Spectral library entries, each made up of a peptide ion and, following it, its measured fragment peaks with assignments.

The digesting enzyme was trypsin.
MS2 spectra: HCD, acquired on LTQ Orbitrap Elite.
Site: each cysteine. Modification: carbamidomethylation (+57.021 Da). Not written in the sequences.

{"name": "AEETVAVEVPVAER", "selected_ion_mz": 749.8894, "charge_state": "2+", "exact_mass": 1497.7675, "ms2": {"102.06": [4, "imm(E)"], "110.07": 82, "120.08": 6, "129.10": 7, "130.09": 3, "136.08": 5, "138.07": 9, "147.11": 6, "167.09": 4, "173.09": [9, "a2"], "173.13": 4, "175.12": [15, "y1"], "195.09": 15, "201.09": [18, "b2"], "209.14": 25, "213.09": 5, "237.14": 18, "253.10": 4, "294.16": 8, "298.17": 5, "314.16": 6, "324.15": 9, "330.13": [7, "b3"], "337.15": 7, "342.16": 92, "346.18": 5, "366.18": 6, "413.17": [8, "b4-H2O"], "413.23": 10, "431.18": 5, "441.23": 10, "443.20": 5, "460.23": 8, "512.24": [6, "b5-H2O"], "524.26": 6, "542.28": 5, "554.29": [4, "y5-NH3"], "571.32": [17, "y5"], "583.27": [4, "b6-H2O"], "601.31": 12, "646.31": 15, "647.81": 6, "649.84": 4, "658.30": 6, "670.39": [13, "y6"], "687.34": 4, "706.34": 3, "793.38": 25, "799.43": [27, "y7"], "898.50": [29, "y8"], "956.43": 27, "969.54": [57, "y9"], "1013.46": 6, "1034.51": 10, "1039.49": 5, "1040.47": 5, "1057.48": 100, "1063.49": 4, "1068.60": [12, "y10"], "1133.59": 5, "1138.54": 5, "1156.55": 51, "1169.65": [10, "y11"], "1298.69": [7, "y12"]}}
Reliability: confident